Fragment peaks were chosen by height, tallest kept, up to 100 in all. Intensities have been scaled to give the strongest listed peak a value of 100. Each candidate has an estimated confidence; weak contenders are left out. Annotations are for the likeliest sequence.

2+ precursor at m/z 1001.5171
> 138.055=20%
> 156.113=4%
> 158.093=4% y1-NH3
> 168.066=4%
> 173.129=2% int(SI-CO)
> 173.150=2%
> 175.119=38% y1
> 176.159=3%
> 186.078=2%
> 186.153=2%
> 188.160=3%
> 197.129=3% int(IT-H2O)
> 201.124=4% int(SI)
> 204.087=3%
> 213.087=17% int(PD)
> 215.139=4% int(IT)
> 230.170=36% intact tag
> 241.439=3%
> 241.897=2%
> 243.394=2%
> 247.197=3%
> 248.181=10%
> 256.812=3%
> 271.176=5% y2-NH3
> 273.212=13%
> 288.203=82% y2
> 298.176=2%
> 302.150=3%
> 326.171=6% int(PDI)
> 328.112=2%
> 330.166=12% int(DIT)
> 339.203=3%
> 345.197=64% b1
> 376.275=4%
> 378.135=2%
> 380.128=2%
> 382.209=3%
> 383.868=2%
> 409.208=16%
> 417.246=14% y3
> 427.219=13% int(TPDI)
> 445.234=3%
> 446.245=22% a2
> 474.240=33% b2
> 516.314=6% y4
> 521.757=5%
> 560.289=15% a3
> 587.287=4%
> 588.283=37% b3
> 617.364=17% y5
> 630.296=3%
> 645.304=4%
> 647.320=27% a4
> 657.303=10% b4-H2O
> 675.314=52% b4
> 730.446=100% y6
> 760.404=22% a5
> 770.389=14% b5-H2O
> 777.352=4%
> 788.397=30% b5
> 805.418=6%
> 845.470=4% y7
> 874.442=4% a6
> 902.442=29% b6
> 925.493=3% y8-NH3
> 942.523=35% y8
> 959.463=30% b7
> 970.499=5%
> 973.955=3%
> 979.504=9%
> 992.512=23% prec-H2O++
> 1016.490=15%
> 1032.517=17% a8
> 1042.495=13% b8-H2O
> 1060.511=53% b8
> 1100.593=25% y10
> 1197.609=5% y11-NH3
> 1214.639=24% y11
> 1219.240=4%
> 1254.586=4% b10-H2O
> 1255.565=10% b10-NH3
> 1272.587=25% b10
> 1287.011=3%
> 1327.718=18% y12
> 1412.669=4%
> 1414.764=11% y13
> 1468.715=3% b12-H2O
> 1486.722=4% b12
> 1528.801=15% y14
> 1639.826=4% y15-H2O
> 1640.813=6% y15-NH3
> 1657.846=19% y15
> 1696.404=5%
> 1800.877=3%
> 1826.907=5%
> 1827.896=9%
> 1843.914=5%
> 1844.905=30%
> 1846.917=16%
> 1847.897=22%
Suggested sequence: (tmt)-DENSINGTPDITVEIR
Probability: 0.99
Lower-ranked matches: none
Calculated mass: 2001.0218 Da | Mass error: -1.1 ppm | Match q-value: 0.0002 | From protein: Glycogen debranching enzyme (AGL, P35573) | Taxon: Homo sapiens

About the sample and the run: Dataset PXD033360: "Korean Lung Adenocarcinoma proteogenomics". Sample: Homo sapiens. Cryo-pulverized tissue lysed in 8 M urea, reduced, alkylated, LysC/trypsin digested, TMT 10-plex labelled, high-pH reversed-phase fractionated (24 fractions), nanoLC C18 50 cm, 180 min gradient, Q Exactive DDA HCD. Digestion was done with trypsin. MS/MS on Q Exactive, fragmentation by HCD.